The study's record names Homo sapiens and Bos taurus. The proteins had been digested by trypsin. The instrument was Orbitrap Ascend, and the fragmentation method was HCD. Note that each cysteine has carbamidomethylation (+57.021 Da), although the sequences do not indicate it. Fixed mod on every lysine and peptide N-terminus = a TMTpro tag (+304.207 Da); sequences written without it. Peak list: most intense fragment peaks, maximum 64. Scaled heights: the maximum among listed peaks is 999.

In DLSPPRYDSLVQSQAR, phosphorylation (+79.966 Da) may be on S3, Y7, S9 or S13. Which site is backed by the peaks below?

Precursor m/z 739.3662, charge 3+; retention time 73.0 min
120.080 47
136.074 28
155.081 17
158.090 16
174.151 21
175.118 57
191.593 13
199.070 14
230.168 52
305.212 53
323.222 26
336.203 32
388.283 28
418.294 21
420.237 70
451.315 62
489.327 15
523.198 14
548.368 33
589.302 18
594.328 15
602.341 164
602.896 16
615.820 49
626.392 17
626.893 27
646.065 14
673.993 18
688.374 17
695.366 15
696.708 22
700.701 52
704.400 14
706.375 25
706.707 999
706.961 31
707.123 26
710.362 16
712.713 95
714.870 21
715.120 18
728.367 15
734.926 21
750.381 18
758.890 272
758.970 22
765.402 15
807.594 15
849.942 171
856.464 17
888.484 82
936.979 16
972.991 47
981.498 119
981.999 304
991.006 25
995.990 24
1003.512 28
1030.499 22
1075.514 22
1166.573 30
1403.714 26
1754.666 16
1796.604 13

The residue carrying it is S3: DLS(ph)PPRYDSLVQSQAR. The observation of y12^2 at 710.362, y13^2 at 758.890 and y10 at 1166.573 is consistent with S3 and inconsistent with Y7. S3, not S9, is consistent with y13^2 at 758.890, y8 at 888.484 and y10 at 1166.573. Take y13^2 at 758.890, y8 at 888.484 and y10 at 1166.573: this evidence fits S3 and not S13.

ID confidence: firm, 99%
Labelled peaks:
* 706.707 = precursor-H3PO4^3
* 758.890 = y13^2
* 849.942 = y15-H3PO4^2
* 602.341 = b3-H3PO4
* 888.484 = y8
* 420.237 = b1
* 175.118 = y1
* 305.212 = whole tag
* 615.820 = b8-H3PO4^2
* 1166.573 = y10
* 136.074 = imm(Y)
* 1003.512 = y9
* 589.302 = y5
* 750.381 = y13-NH3^2
* 688.374 = y6
* 158.090 = y1-NH3
* 710.362 = y12^2
* 936.979 = b14-H3PO4^2